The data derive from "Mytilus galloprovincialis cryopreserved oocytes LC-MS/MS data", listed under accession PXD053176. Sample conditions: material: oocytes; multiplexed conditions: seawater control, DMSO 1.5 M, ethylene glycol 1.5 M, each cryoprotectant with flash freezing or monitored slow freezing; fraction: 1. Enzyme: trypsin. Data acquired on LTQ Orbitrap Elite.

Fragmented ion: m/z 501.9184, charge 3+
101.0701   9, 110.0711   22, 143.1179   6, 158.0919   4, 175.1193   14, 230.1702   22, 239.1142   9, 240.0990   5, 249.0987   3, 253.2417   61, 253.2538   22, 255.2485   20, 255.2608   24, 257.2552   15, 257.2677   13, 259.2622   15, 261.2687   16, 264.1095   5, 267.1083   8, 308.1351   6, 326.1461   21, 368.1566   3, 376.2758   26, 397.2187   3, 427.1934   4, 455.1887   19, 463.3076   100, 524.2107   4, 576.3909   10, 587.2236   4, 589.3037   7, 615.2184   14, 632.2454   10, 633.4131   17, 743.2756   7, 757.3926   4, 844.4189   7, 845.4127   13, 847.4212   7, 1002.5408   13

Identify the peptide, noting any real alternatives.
{"STHEC(+57.02)QQGISK(+229.16)": "almost certain"}

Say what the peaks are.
{"101.0701": "immonium Q", "110.0711": "immonium H", "230.1702": "cleaved tag", "239.1142": "int. TH", "249.0987": "int. HE-H2O", "267.1083": "int. HE", "308.1351": "b3-H2O+", "326.1461": "b3+", "368.1566": "int. THE", "376.2758": "y1+", "427.1934": "a4+", "455.1887": "b4+", "463.3076": "y2+", "576.3909": "y3+", "587.2236": "a5+", "615.2184": "b5+", "633.4131": "y4+", "743.2756": "b6+"}

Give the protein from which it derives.
Vitellogenin domain-containing protein (MGAL_10B060088, A0A8B6F476), residues 231 to 241 (other genes whose proteins hold it: 2).

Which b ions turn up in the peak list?
b3, b4, b5 and b6.

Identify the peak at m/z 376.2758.
m/z 376.2758 corresponds to y1+, i.e. the last residue (K), charge 1+.